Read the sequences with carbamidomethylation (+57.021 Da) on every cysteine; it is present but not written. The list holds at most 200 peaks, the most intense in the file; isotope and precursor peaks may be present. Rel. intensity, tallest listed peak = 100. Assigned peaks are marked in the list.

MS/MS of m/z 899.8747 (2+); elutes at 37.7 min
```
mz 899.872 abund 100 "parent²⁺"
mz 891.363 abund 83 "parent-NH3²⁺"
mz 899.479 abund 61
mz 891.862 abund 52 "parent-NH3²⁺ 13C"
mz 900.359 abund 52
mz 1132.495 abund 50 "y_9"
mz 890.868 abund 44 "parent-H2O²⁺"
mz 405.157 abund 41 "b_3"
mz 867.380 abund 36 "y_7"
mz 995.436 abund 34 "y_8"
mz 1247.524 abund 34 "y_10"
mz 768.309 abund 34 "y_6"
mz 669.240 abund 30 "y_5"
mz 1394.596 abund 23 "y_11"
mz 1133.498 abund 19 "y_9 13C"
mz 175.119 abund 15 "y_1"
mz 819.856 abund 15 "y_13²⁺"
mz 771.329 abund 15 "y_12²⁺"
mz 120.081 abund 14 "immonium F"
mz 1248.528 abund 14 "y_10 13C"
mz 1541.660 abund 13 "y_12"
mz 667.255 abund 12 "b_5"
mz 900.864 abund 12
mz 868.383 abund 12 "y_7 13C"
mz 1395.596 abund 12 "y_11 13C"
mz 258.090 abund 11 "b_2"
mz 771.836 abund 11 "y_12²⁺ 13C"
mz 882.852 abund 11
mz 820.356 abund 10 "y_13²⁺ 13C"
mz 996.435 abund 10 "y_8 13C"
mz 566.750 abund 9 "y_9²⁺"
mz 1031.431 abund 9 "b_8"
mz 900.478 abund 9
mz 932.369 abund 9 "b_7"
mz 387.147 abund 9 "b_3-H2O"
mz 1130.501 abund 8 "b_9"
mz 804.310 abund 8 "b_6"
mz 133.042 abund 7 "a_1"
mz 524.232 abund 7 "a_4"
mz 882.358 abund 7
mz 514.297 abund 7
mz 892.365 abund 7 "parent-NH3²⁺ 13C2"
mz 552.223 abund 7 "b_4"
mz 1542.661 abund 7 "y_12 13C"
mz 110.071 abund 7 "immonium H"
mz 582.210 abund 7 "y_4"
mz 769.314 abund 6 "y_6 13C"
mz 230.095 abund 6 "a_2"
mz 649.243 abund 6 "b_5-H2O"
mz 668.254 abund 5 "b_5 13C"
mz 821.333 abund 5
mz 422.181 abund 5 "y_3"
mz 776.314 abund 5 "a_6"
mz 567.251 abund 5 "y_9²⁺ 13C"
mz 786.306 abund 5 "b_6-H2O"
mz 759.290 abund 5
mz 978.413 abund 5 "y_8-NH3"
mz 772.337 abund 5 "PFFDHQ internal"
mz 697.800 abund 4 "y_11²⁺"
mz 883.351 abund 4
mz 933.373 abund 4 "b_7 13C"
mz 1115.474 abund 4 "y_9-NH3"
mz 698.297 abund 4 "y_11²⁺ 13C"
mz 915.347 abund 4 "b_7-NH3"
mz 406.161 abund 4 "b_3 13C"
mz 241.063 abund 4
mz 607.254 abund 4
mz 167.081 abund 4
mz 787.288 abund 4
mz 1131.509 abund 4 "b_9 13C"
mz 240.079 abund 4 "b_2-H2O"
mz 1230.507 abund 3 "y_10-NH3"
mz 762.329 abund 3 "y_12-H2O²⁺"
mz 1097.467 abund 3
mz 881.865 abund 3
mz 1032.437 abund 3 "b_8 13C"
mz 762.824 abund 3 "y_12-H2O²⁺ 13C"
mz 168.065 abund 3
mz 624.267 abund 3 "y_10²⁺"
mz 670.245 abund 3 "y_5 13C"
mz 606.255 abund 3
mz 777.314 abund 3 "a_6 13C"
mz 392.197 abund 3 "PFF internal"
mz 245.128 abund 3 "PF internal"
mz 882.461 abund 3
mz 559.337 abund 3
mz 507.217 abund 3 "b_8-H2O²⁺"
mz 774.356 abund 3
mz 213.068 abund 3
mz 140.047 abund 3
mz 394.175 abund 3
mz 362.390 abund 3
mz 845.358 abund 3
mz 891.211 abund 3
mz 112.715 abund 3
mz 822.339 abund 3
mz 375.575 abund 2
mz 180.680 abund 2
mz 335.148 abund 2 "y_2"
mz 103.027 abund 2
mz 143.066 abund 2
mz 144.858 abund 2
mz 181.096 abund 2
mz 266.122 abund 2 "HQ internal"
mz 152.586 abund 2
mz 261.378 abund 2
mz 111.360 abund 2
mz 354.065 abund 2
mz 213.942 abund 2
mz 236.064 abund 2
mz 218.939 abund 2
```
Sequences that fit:
* CPFFDHQVVSCSCR	confident
Mods: only the fixed ones
Calculated monoisotopic mass: 1797.7385 Da
Matched intensity: 79%
Cleavages seen: 13 of 13
Neutral mass: 1797.735 Da
Order not fixed by the main ion series: none

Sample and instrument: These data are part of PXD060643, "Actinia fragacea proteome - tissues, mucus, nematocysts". Sample: Actinia fragacea. Protease: trypsin. Instrument of acquisition: Q Exactive HF.